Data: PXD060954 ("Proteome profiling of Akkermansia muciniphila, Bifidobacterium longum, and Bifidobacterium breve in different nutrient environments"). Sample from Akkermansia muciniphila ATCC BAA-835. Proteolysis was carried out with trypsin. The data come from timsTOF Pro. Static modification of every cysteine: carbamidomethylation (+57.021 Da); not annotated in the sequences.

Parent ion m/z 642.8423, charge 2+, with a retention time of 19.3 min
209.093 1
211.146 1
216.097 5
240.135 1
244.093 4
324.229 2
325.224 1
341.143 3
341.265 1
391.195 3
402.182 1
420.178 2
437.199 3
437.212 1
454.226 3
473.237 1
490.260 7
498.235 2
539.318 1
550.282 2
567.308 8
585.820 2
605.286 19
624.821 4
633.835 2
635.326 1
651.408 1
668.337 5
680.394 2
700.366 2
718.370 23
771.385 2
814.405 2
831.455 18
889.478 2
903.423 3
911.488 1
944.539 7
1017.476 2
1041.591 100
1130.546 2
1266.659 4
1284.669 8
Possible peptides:
- NEPLLLDVTDR, 0.99
PTMs: none | Explained intensity: 86% | Bonds covered: 8 of 10 | From protein: Zinc metalloprotease (Amuc_1558, B2ULJ2) | Organism: Akkermansia muciniphila | Residues whose order the peaks leave open: T9-R11
Annotation: 211.146 int. PL | 216.097 a2 | 244.093 b2 | 324.229 int. PLL | 341.143 b3 | 391.195 y3 | 437.199 b4-NH3 | 454.226 b4 | 473.237 y4-NH3 | 490.260 y4 | 539.318 a5 | 550.282 b5-NH3 | 567.308 b5 | 585.820 y10²⁺ | 605.286 y5 | 633.835 prec-H2O²⁺ | 651.408 int. PLLLDV | 680.394 b6 | 700.366 y6-H2O | 718.370 y6 | 831.455 y7 | 944.539 y8 | 1041.591 y9 | 1284.669 prec